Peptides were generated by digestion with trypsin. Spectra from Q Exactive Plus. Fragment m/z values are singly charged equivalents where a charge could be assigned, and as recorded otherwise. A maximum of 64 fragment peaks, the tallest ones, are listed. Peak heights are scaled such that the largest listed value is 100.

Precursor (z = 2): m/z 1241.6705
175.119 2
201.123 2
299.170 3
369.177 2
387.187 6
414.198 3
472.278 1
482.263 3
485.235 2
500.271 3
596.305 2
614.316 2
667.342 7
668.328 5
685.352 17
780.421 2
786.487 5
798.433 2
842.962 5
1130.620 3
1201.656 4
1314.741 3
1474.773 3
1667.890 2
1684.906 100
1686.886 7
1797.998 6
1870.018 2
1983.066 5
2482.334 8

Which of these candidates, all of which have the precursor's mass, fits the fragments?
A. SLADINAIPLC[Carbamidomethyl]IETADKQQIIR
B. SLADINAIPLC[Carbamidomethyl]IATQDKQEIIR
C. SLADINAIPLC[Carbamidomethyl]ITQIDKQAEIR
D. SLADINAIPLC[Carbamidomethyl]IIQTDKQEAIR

(B)
Series b and y, matched ions: 14 for A, 16 for B, 14 for C and 14 for D.

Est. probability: 99%
Peak identities: {"y14": 1684.906, "b7": 685.352, "precursor": 2482.334, "b7-18": 667.342, "b4": 387.187, "y15": 1797.998, "b7-17": 668.328, "y17": 1983.066, "y6": 786.487, "y14^2": 842.962, "y10": 1201.656, "int INA": 299.170, "b5": 500.271, "y12": 1474.773, "int ADIN": 414.198, "b5-18": 482.263, "y9": 1130.620, "y11": 1314.741, "b8": 798.433, "y1": 175.119, "b8-18": 780.421, "b2": 201.123, "b6-18": 596.305, "b4-18": 369.177, "b6": 614.316, "y14-17": 1667.890, "a5": 472.278}